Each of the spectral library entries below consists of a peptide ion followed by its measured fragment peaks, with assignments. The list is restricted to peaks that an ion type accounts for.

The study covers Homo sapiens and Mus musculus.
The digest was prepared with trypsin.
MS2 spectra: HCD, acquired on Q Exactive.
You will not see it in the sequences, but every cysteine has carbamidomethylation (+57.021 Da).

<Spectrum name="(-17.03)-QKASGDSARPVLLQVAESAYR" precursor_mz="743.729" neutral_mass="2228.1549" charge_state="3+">
<moz>175.119 222.124 240.135 283.177 293.160 311.172 496.252 540.778 597.320 625.294 653.859 696.332 709.372 717.891 738.047 795.406 884.424 887.975 916.490 923.458 951.499 960.008 995.524 1193.620 1306.714</moz>
<h>552 145 394 154 165 264 181 207 317 339 185 1000 164 334 150 625 127 133 425 460 132 574 622 176 160</h>
<assignment>"y1" "b2-H2O" "b2" "a3" "b3-H2O" "b3" "y4" "b11²⁺" "b12²⁺" "y5" "b13²⁺" "y6" "b14-NH3²⁺" "b14²⁺" "precursor-NH3³⁺" "y7" "b9" "y16²⁺" "y17²⁺" "y8" "y18-NH3²⁺" "y18²⁺" "y19²⁺" "b12" "b13"</assignment>
</Spectrum>
Conf.: 0.99

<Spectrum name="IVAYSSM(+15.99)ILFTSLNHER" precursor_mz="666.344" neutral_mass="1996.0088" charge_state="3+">
<moz>175.120 185.165 213.160 284.197 322.107 555.262 650.328 668.345 738.364 755.383 775.881 776.385 856.428 863.422 892.938 1003.496 1116.583 1229.676</moz>
<h>723 1000 621 155 111 192 287 194 113 315 133 140 579 109 155 779 576 176</h>
<assignment>"y1" "a2" "b2" "b3" "int. SSM(+15.99)" "y4" "y5-H2O" "y5" "y6-NH3" "y6" "y13²⁺" "y13²⁺ 13C" "y7" "b8-H2O" "y15²⁺" "y8" "y9" "y10"</assignment>
</Spectrum>
Conf.: 0.99

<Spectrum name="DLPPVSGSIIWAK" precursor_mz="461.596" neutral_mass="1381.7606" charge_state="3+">
<moz>129.102 130.086 147.113 159.092 201.123 218.150 229.119 294.180 381.216 404.230 517.312 525.265 529.308 577.833 630.402 638.349 666.343 861.481</moz>
<h>384 75 218 295 1000 234 188 134 121 273 364 151 46 227 45 56 40 123</h>
<assignment>"y1-H2O" "y1-NH3" "y1" "W immonium" "a2" "y2" "b2" "int. PPV" "int. PPVS" "y3" "y4" "int. PPVSGS" "y10²⁺" "y11²⁺" "y5" "a7" "b7" "y8"</assignment>
</Spectrum>
Conf.: 0.99